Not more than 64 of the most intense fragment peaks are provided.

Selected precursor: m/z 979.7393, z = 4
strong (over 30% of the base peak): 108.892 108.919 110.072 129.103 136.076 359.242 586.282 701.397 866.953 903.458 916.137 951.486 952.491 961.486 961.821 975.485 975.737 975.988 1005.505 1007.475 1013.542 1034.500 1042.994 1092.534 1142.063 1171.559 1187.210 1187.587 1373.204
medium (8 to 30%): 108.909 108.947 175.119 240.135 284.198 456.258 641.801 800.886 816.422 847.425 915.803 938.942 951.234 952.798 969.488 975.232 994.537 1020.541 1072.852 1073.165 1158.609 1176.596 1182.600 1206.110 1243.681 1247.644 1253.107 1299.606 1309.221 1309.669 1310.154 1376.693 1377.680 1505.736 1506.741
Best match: DLARPLFAEYAEEKVVAHFEGMLQHMSDNLDALR
Confidence in the match: 99%
Precursor error: +5.0 ppm | Matched intensity: 71% | Bonds covered: 20 of 33 | Residues whose order the peaks leave open: D1-R4, P5-E9, F19-E20, G21-L23, N29-D31, A32-L33
Peak identities:
ion	m/z
H immonium	110.072
Y immonium	136.076
y1	175.119
y3	359.242
b4	456.258
y10++	586.282
y11-NH3++	641.801
y6	701.397
y14++	800.886
y7	816.422
y22+++	847.425
b15++	866.953
y8	903.458
b24+++	915.803
b24+++ isotope	916.137
y16++	938.942
b25+++	961.486
b25+++ isotope	961.821
precursor-H2O++++	975.232
precursor-NH3++++	975.485
precursor-NH3++++ isotope	975.737
precursor-NH3++++ 2nd isotope	975.988
y17++	1007.475
b9	1013.542
b18++	1020.541
y9	1034.500
y18++	1042.994
y19++	1092.534
y20++	1142.063
b20++	1158.609
y10	1171.559
b10	1176.596
y21++	1206.110
b11	1247.644
y11	1299.606
b24++	1373.204
b12	1376.693
b13	1505.736
b13 isotope	1506.741

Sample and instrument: Organisms in this study: Nitratidesulfovibrio vulgaris str. Hildenborough and Methanococcus maripaludis S2. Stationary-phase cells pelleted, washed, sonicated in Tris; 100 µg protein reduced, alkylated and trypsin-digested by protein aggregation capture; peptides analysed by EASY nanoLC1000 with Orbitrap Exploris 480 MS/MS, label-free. Digestion was done with trypsin. Acquisition: HCD on Orbitrap Exploris 480.